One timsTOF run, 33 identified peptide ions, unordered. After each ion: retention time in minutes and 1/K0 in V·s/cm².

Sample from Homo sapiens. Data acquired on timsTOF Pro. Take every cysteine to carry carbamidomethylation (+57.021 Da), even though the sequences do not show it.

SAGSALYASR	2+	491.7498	23.2	0.837
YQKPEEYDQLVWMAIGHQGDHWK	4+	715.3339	70.6	0.943
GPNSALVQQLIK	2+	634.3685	58.9	0.969
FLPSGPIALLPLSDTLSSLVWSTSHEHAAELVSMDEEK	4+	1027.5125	108.6	1.127
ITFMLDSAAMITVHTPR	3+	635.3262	78.2	0.932
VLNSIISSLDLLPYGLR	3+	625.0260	104.8	0.910
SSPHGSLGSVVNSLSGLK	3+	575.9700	58.8	0.800
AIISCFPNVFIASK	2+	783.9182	83.4	1.060
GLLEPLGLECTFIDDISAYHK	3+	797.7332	101.8	0.950
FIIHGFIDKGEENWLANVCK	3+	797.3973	76.1	0.961
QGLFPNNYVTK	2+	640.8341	52.3	0.965
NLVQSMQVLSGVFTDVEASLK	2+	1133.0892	110.3	1.279
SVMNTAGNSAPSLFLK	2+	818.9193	63.5	1.072
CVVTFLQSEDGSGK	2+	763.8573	54.1	1.017
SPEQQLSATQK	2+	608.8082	22.2	0.907
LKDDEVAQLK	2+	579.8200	28.3	0.934
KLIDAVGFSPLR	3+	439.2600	60.9	0.772
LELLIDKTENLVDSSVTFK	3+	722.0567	83.8	0.982
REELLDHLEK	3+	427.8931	33.1	0.765
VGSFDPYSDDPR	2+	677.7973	42.9	0.985
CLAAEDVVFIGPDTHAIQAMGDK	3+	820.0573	75.7	0.977
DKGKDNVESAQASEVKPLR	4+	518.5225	25.3	0.868
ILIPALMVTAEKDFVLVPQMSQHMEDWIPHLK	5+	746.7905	107.5	0.988
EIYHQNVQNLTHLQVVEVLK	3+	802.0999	66.1	1.013
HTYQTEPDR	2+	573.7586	4.0	0.865
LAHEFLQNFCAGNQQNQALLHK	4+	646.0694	55.4	0.925
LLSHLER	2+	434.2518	21.7	0.840
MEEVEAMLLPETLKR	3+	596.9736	70.3	0.924
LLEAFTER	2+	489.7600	48.9	0.846
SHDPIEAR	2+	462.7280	10.0	0.826
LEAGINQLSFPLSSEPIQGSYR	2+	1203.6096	82.4	1.288
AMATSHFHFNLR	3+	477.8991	40.9	0.818
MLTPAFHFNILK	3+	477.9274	74.0	0.827